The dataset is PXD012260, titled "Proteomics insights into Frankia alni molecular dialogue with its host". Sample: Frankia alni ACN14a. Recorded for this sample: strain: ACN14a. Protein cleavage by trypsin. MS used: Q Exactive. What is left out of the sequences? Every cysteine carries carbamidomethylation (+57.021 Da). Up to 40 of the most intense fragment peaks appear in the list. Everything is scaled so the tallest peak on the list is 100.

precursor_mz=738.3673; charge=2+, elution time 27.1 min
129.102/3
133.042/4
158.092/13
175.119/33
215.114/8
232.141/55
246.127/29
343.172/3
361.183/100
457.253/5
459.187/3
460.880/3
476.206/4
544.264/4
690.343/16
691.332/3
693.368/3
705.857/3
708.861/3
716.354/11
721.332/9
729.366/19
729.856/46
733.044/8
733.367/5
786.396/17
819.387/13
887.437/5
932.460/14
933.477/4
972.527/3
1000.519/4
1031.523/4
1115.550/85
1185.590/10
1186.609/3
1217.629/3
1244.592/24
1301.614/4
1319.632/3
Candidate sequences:
1. CINRLETIDEGR (confidence 99%)
Mods: only the fixed ones | From protein: ABC-type polar-amino-acid transporter (gluA, Q0RDX1) | Precursor neutral mass: 1474.720 Da | Order not shown by the fragments: C1-R4
Annotation: 133.042 [a1], 158.092 [y1-NH3], 175.119 [y1], 215.114 [y2-NH3], 232.141 [y2], 246.127 [a2], 343.172 [y3-H2O], 361.183 [y3], 459.187 [y4-NH3], 476.206 [y4], 544.264 [b4], 690.343 [y6], 729.366 [prec-H2O++], 729.856 [prec-NH3++], 786.396 [b6], 819.387 [y7], 887.437 [b7], 932.460 [y8], 972.527 [a8], 1000.519 [b8], 1115.550 [b9], 1185.590 [y10-NH3], 1244.592 [b10], 1301.614 [b11]